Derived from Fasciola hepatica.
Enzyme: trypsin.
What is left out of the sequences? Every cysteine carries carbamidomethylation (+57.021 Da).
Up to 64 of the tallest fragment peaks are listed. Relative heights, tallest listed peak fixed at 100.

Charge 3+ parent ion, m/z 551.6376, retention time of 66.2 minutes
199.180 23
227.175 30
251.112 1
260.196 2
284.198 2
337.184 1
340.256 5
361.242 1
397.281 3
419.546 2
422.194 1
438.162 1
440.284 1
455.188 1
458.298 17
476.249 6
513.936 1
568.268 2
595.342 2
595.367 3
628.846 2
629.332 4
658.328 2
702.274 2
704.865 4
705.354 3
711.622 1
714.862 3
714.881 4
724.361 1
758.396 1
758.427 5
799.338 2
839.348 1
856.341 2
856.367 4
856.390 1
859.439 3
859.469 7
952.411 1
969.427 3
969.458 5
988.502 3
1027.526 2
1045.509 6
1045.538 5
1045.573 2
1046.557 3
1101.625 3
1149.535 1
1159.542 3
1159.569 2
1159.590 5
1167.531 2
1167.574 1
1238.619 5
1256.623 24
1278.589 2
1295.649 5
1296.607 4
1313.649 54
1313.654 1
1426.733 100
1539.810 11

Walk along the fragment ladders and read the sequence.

The precursor at m/z 551.6376 with charge 3+ has a neutral mass of 1651.891 Da.

y ions in order from the C-terminus, measured from water plus a proton (19.018):
y2 260.196: +241.178 = a mass that would fit K + L/I
y3 361.242: +101.046 = T
y4 458.298: +97.056 = P
y5 595.367: +137.069 = H
y6 758.427: +163.060 = Y
y7 859.469: +101.042 = T
y8 988.502: +129.033 = E
y9 1045.538: +57.036 = G
y10 1159.569: +114.031 = N
y11 1256.623: +97.054 = P
y12 1313.649: +57.026 = G
y13 1426.733: +113.084 = L/I
y14 1539.810: +113.077 = L/I
Taking the last y ion from MH+ leaves 113.09 = L/I

b ladder, read from the N-terminal end, beginning with a proton (1.007):
b2 227.175: +226.168 = tentatively L/I + L/I
b3 340.256: +113.081 = L/I
b4 397.281: +57.025 = G

So far the sequence reads LLLGPNGETYHPT[gap 241.178], with masses in place of the unread parts. L is written for L/I.

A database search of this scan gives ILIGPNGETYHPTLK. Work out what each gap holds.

The gap of 241.178 is LK, calculated 241.179.
Peptide mass: 1651.893 Da (calculated).

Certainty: 99%
Matched peaks: a2 at 199.180, b2 at 227.175, y2 at 260.196, int LIG at 284.198, b3 at 340.256, y3 at 361.242, b4 at 397.281, y4-H2O at 440.284, y4 at 458.298, y13(3+) at 476.249, y5 at 595.367, y13-H2O(2+) at 704.865, y13-NH3(2+) at 705.354, y6 at 758.427, y7 at 859.469, y8 at 988.502, y9-H2O at 1027.526, y9 at 1045.538, y10 at 1159.569, y11-H2O at 1238.619, y11 at 1256.623, y12-H2O at 1295.649, y12-NH3 at 1296.607, y12 at 1313.649, y13 at 1426.733, y14 at 1539.810